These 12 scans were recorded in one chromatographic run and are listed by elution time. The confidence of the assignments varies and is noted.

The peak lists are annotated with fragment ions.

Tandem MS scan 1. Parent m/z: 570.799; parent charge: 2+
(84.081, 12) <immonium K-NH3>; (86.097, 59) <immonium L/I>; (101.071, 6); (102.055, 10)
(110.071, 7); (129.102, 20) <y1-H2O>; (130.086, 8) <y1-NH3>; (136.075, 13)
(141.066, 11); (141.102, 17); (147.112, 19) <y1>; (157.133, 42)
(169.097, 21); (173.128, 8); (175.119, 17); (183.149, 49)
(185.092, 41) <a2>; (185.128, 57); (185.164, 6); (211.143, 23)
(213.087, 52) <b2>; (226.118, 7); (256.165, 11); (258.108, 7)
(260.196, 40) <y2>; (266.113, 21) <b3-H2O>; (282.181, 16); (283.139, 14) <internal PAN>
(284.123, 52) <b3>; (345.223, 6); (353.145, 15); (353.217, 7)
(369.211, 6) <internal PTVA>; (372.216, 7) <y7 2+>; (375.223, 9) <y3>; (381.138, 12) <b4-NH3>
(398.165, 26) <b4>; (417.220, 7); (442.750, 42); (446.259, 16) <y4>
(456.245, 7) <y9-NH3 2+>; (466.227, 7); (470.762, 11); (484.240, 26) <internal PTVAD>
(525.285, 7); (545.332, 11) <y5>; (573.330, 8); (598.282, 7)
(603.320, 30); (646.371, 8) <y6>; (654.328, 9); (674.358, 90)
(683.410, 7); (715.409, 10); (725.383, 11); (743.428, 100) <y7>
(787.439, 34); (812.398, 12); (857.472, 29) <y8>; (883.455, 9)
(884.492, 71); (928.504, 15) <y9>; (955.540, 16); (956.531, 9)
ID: DPANPTVADLK
Estimated confidence: 99%
Alternatives: n/a
Elemental formula: C49H81N13O18
Matched intensity: 45%
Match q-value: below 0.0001
Taxon: Amycolatopsis mediterranei
Observed mass: 1139.583 Da
Stretches of unproven order: D1-P2

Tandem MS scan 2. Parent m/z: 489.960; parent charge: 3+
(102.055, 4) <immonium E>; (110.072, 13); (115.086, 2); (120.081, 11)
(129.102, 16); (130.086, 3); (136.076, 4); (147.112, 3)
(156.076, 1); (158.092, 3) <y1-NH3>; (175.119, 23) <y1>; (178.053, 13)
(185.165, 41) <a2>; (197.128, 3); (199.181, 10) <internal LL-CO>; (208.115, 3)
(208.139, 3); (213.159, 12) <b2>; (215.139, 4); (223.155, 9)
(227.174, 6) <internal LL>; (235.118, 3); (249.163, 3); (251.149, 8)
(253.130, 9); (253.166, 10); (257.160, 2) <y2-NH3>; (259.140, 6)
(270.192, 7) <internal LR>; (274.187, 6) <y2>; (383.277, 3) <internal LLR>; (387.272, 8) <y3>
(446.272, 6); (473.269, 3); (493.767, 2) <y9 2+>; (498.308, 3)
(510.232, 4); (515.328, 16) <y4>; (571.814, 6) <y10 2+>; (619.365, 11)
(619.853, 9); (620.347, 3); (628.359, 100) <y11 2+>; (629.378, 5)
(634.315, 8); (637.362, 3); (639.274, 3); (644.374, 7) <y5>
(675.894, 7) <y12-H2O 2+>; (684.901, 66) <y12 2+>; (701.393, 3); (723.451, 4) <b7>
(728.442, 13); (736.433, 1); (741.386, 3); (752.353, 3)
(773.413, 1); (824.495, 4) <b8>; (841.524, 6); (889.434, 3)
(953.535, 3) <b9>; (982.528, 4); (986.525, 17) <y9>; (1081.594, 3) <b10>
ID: VLLRPSGTEQLVR
Estimated confidence: 99%
Alternatives: n/a
Elemental formula: C64H114N20O19
Matched intensity: 62%
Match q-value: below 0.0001
Taxon: Amycolatopsis mediterranei
Observed mass: 1466.858 Da
Stretches of unproven order: P5-G7

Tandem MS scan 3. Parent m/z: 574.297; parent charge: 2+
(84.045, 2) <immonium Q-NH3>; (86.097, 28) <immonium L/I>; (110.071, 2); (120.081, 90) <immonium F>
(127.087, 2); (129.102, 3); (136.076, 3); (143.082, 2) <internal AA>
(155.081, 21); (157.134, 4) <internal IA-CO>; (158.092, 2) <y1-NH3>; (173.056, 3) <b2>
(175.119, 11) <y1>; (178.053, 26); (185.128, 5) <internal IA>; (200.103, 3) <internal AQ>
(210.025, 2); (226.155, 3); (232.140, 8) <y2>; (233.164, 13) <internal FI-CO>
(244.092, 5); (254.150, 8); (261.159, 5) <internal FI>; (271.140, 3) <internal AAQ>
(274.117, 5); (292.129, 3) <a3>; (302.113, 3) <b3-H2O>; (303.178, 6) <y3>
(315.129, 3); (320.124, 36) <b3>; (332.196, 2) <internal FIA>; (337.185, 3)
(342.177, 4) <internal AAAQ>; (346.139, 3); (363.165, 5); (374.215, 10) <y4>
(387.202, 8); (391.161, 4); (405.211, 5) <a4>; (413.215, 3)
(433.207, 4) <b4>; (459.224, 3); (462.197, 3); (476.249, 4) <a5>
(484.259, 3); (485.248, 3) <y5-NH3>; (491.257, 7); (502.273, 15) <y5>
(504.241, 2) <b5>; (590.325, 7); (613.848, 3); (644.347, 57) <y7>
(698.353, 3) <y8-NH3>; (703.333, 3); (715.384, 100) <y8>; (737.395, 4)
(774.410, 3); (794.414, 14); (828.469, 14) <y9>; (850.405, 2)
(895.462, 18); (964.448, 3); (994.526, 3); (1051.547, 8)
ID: GDFIAAAQAAGR
Estimated confidence: 99%
Alternatives: n/a
Elemental formula: C49H78N16O16
Matched intensity: 70%
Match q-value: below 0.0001
Taxon: Amycolatopsis mediterranei
Observed mass: 1146.579 Da
Stretches of unproven order: G1-D2

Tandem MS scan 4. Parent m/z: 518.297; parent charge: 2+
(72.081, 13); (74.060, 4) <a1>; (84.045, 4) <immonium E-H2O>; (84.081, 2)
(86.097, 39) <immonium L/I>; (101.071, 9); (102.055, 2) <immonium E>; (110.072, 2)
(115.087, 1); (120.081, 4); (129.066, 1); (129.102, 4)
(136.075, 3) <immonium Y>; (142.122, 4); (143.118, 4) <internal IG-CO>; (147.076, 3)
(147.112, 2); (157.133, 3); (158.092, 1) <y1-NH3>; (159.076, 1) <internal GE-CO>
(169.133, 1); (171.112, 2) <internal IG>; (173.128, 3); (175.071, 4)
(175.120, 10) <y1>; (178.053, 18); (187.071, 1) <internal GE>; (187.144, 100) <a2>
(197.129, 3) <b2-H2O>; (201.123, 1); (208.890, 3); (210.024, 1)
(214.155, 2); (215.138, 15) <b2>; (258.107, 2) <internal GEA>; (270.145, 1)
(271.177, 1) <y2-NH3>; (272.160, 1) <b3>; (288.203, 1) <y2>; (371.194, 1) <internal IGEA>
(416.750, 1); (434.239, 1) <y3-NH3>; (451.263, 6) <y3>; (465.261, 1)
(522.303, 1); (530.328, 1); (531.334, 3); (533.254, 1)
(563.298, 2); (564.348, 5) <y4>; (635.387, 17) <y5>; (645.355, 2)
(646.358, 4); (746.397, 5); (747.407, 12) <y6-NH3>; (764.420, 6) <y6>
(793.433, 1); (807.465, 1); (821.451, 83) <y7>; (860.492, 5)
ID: TIGEAIYLR
Estimated confidence: 99%
Alternatives: n/a
Elemental formula: C47H78N12O14
Matched intensity: 75%
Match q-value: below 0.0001
Taxon: Amycolatopsis mediterranei
Observed mass: 1034.579 Da
Stretches of unproven order: T1-I2

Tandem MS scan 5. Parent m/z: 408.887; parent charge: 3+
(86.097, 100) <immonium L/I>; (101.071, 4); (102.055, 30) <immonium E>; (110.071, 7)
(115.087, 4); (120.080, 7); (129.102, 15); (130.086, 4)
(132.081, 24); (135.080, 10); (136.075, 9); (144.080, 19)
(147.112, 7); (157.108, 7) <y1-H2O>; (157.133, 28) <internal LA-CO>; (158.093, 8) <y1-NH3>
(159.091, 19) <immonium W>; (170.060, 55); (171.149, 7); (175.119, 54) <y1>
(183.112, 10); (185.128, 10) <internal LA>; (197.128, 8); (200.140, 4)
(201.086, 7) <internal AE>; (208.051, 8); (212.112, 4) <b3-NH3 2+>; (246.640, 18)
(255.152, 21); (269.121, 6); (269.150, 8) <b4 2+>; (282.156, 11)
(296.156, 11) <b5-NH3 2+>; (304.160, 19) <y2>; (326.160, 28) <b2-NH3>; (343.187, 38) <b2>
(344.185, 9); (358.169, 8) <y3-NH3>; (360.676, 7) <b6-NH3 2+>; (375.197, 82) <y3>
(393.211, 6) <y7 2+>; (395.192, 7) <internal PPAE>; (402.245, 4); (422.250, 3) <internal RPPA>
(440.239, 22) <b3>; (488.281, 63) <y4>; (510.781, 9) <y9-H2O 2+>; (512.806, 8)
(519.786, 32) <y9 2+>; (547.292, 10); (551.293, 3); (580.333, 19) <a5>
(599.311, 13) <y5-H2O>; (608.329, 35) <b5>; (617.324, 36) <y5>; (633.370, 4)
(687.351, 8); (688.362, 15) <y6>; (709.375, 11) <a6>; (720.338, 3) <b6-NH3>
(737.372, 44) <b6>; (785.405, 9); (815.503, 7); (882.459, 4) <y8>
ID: WRPPAELAER
Estimated confidence: 99%
Alternatives: n/a
Elemental formula: C55H85N17O15
Matched intensity: 71%
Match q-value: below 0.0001
Taxon: Amycolatopsis mediterranei
Observed mass: 1223.639 Da
Stretches of unproven order: none

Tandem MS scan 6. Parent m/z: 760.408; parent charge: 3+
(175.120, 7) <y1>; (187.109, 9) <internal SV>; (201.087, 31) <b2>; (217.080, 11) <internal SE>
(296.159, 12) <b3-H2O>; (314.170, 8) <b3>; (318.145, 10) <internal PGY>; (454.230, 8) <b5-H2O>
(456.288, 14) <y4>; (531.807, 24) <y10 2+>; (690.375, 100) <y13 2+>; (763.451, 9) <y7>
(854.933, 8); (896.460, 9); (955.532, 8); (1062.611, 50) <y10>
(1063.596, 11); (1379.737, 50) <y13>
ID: EALASVSEIPGYPTTHGIPALR
Estimated confidence: 90%
Alternatives: n/a
Elemental formula: C102H163N27O32
Matched intensity: 90%
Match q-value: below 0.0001
Taxon: Amycolatopsis mediterranei
Observed mass: 2278.202 Da
Stretches of unproven order: E1-A2, A4-I9, P10-Y12, P13-T15, H16-I18, P19-L21

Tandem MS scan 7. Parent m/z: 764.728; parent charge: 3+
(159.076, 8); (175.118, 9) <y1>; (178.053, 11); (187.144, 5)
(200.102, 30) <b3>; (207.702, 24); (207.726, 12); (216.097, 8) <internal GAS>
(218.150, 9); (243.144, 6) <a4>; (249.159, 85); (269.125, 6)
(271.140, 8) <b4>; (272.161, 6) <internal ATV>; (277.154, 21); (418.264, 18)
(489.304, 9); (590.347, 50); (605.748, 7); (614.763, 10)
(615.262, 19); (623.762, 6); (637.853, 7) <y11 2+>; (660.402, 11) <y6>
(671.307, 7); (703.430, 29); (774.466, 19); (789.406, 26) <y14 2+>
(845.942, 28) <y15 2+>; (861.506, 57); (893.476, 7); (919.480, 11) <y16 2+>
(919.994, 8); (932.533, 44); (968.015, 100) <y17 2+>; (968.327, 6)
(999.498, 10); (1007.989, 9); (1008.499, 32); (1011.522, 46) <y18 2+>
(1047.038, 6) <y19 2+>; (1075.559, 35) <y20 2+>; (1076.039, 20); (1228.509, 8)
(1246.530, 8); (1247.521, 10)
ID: AAGASPFLTSDRLTEDTLATVR
Estimated confidence: 50%
Alternatives: YLTENTHGGGDTLASAITASLAK picked at isotope +1 (40%)
The fragments do not clearly separate these candidates.
Observed mass: 2291.162 Da

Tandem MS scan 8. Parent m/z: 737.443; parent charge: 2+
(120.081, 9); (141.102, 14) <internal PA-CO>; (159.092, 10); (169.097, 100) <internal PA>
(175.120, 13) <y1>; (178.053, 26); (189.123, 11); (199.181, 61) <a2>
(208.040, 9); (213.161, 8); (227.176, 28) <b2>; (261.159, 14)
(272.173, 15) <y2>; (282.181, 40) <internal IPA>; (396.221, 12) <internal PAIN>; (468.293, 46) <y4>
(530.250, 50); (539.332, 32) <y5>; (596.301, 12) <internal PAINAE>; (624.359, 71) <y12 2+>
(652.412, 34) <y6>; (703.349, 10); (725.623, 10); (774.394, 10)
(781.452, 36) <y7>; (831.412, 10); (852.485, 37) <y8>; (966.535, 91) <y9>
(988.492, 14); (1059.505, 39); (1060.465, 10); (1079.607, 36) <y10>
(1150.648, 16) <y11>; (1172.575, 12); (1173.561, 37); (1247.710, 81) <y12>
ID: LIPAINAELAPVPR
Estimated confidence: 99%
Alternatives: n/a
Elemental formula: C68H116N18O18
Matched intensity: 73%
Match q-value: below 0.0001
Taxon: Amycolatopsis mediterranei
Observed mass: 1472.871 Da
Stretches of unproven order: P11-V12

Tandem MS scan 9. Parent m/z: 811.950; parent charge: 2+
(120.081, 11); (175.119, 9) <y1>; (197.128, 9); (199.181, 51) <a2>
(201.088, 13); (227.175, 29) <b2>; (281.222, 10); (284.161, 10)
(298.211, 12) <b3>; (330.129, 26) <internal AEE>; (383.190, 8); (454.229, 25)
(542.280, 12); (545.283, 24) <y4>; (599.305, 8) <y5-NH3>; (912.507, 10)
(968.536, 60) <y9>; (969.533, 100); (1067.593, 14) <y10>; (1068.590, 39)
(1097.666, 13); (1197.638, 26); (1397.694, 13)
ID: LIAEEVGVPVAPWSR
Estimated confidence: 90%
Alternatives: n/a
Elemental formula: C75H119N19O21
Matched intensity: 44%
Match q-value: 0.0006
Taxon: Amycolatopsis mediterranei
Observed mass: 1621.885 Da
Stretches of unproven order: G7-A11, P12-S14

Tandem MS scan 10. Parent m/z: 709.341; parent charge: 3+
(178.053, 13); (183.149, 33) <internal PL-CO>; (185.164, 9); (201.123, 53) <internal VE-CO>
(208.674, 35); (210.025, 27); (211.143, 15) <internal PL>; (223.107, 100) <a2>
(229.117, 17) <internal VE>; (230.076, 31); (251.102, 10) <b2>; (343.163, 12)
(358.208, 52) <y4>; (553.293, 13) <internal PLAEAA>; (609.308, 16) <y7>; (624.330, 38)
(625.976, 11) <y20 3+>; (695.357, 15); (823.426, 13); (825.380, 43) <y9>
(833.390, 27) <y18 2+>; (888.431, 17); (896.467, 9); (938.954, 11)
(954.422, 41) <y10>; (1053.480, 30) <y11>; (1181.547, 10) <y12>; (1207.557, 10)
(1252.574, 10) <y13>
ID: SYPLAEAAAAQVESEGGHPGGK
Estimated confidence: 90%
Alternatives: n/a
Elemental formula: C91H140N26O33
Matched intensity: 67%
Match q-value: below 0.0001
Taxon: Amycolatopsis mediterranei
Observed mass: 2125.001 Da
Stretches of unproven order: S1-Y2, P3-L4, A5-A9, S14-E15, G16-H18, P19-K22

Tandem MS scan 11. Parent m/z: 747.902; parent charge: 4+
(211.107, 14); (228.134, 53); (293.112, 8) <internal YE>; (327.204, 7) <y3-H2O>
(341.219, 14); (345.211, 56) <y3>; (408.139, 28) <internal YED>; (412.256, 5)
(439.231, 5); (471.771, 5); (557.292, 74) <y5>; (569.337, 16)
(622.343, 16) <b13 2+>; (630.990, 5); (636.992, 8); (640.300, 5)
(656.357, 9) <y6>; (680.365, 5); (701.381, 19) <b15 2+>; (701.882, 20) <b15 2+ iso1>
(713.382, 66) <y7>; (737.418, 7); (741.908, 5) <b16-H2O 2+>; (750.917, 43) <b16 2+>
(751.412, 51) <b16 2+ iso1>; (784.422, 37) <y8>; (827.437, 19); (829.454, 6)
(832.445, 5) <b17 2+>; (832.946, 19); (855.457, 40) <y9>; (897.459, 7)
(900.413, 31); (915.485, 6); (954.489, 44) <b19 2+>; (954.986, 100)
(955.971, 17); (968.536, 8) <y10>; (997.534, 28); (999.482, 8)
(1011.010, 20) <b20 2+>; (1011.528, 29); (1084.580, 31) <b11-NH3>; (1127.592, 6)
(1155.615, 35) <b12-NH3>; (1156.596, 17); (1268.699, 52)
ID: VKGLPQGHGLNAATGVYEDLLAAGVPDPTK
Estimated confidence: 90%
Alternatives: n/a
Elemental formula: C133H214N36O42
Matched intensity: 56%
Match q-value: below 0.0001
Taxon: Amycolatopsis mediterranei
Observed mass: 2987.579 Da
Stretches of unproven order: V1-A13, T14-G15, E18-D19, P26-D27, P28-K30
Further peaks fit a co-eluting peptide: VQLASGIFQIYTR, charge 2, m/z 748.42; its peaks: b2 228.134, b3 341.219, b4 412.256, y3 439.231, y5 680.365, y6 827.437, y11 1268.699

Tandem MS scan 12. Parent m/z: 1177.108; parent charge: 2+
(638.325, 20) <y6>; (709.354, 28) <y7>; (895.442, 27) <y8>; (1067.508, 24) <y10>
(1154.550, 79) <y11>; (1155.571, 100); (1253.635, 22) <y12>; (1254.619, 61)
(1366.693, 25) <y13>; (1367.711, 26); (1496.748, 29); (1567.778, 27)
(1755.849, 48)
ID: VLESGLSTAELVSTAWASAASFR
Estimated confidence: 90%
Alternatives: n/a
Elemental formula: C104H165N27O35
Matched intensity: 44%
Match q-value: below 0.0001
Taxon: Amycolatopsis mediterranei
Observed mass: 2352.201 Da
Stretches of unproven order: V1-E10, T14-A15, S18-R23

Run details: The sample analysed here came from Amycolatopsis mediterranei S699. Recorded for this sample: material: cells. The peptides result from digestion with trypsin. Data acquired on Q Exactive.